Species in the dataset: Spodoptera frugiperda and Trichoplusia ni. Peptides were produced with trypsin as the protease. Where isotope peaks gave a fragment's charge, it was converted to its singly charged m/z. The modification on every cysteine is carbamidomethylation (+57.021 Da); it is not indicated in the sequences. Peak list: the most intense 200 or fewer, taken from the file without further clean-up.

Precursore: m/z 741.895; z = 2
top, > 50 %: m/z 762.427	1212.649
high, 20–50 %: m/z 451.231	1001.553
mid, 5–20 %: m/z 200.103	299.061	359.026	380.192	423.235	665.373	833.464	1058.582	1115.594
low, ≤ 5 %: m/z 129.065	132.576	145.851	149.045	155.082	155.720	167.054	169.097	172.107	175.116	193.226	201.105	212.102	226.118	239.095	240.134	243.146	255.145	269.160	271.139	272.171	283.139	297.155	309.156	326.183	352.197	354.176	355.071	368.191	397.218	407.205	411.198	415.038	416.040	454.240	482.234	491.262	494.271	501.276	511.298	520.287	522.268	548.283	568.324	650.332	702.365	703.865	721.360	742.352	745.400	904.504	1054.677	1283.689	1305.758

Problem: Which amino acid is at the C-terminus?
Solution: Arginine [R].

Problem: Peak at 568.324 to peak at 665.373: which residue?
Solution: The gap amounts to 97.049; the matching residue is proline (P) at residue mass 97.053.

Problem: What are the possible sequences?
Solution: AGAAPGGPAAPPGPAAPR - 99%

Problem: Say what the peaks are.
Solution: y1 (175.116), y2 (272.171), y5 (511.298), y6 (568.324), y7 (665.373), y8 (762.427), y9 (833.464), y10 (904.504), y11 (1001.553), y11^2+ (501.276), y12 (1058.582), y13 (1115.594), y14 (1212.649), y15 (1283.689), b2 (129.065), b3 (200.103), b4 (271.139), b5 (368.191), b7 (482.234), b9 (650.332), b10 (721.360), y2-NH3 (255.145), y3-NH3 (326.183), y4-NH3 (397.218), y5-NH3 (494.271), y8-NH3 (745.400), b6-H2O (407.205), a3 (172.107), a4 (243.146), a7 (454.240), internal PG (155.082), internal AP (169.097), internal PGG (212.102), internal APG (226.118), internal AAP (240.134), internal APGG (283.139), internal GAAP (297.155), internal PGGP (309.156), internal PGGPA (380.192), internal PGGPAA (451.231), internal PAAPPG (491.262), b3 iso1 (201.105)

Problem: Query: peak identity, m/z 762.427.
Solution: Ion y8 is the peak at m/z 762.427: the last 8 residues (PPGPAAPR), charge 1+.

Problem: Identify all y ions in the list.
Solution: y1, y2, y5, y6, y7, y8, y9, y10, y11, y12, y13, y14 and y15.

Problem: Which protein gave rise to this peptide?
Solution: WD repeat-containing protein 89 (LOC113505258, A0A7E5WTS2, Trichoplusia ni), residues 354 to 371.

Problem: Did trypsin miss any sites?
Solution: There are none.